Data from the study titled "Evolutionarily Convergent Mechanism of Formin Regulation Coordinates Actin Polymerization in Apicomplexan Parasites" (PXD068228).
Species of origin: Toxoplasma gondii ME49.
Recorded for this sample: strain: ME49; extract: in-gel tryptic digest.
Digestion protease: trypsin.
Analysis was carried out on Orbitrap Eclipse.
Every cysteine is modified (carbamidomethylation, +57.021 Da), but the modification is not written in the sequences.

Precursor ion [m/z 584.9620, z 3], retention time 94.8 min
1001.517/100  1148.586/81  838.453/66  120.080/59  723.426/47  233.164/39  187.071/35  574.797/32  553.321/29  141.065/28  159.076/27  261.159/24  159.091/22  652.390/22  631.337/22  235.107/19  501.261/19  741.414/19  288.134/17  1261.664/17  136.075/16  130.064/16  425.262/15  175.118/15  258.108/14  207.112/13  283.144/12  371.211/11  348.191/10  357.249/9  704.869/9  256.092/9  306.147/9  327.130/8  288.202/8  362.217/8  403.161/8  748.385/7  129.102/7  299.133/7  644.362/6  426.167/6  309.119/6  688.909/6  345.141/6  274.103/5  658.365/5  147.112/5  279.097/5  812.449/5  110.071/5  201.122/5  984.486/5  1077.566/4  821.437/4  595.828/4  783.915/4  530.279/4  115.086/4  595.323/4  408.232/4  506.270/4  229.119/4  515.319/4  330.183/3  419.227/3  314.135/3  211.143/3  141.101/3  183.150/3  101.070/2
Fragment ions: 175.118: y1+ +R; 288.202: y2+ +L; 425.262: y3+ +H; 553.321: y4+ +Q; 652.390: y5+ +V; 723.426: y6+ +A; 362.217: y6++; 838.453: y7+ +D; 1001.517: y8+ +Y; 501.261: y8++; 1148.586: y9+ +F; 574.797: y9++; 1261.664: y10+ +L; 631.337: y10++; 704.869: y11++ +F; 748.385: y12++ +S; 187.071: b2+ +AD; 258.108: b3+ +A; 345.141: b4+ +S; 408.232: y3-NH3+; 984.486: y8-NH3+; 327.130: b4-H2O+; 159.076: a2+; 207.112: SF-CO internal; 233.164: FL-CO internal; 235.107: SF internal; 256.092: DAS-H2O internal; 261.159: FL internal; 274.103: DAS internal; 279.097: YD internal; 288.134: ASF-H2O internal; 306.147: ASF internal; 330.183: SFL-H2O internal; 348.191: SFL internal; 419.227: ASFL internal; 426.167: FYD internal; 101.070: imm. Q; 110.071: imm. H; 120.080: imm. F; 136.075: imm. Y
Candidates, best first: {"ADASFLFYDAVQHLR": "99%"}
Modifications: none
Mass error: +0.6 ppm
Explained intensity: 78%
Organism: Toxoplasma gondii
Precursor neutral mass: 1751.864 Da
Stretches of unproven order: A1-D2